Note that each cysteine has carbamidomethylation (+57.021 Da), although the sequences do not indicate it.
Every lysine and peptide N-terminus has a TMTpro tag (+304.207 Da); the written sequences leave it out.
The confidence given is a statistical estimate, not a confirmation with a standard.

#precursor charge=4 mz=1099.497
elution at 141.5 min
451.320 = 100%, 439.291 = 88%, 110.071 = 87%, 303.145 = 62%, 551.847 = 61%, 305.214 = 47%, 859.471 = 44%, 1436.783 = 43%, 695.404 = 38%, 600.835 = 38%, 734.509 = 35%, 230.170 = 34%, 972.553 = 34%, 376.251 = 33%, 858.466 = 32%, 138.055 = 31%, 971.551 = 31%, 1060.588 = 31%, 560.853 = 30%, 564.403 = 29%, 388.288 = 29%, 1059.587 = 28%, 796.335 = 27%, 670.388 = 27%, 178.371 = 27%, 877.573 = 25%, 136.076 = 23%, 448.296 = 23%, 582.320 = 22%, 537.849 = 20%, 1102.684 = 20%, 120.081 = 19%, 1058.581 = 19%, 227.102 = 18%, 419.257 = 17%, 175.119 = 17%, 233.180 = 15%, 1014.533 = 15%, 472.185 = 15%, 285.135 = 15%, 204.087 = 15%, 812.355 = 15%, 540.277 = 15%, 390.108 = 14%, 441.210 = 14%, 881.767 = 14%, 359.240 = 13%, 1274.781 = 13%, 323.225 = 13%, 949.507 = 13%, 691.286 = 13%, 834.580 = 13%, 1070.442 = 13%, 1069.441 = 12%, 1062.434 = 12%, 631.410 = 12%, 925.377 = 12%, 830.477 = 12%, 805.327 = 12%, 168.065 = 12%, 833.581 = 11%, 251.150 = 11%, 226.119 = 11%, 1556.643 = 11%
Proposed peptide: AKS[+79.9663]PQPPVEEEDEHFDDTVVCLDTYNCDLHF
Match probability: 0.90
Chemical formula: C176[13C]14H283N42[15N]4O67PS2
Share of listed intensity explained: 37%
Organism: Mus musculus
Specificity: one end was not made by the enzyme
Order not shown by the fragments: K2-Q5, P6-V19, V20-D23, T24-Y25, C27-L29, H30-F31
Peak identities: 439.291 -> b3-H3PO4 2+, 110.071 -> imm(H), 303.145 -> y2, 551.847 -> b5-H3PO4 2+, 305.214 -> tag ion, 600.835 -> b5 2+, 376.251 -> b1, 877.573 -> b3-H3PO4, 136.076 -> imm(Y), 1102.684 -> b5-H3PO4, 120.081 -> imm(F), 285.135 -> y2-H2O, 390.108 -> int. NCD, 949.507 -> b12-H3PO4 2+, 691.286 -> y5, 1070.442 -> y8 isotope, 1069.441 -> y8, 805.327 -> y6, 1556.643 -> y12

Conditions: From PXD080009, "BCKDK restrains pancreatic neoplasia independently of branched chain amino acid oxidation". The sample material stems from Mus musculus. Sample details: material: pancreas tissue; extract: phosphopeptide enrichment (Fe-NTA). Digested with trypsin. Fragmentation: HCD; instrument: Orbitrap Fusion Lumos.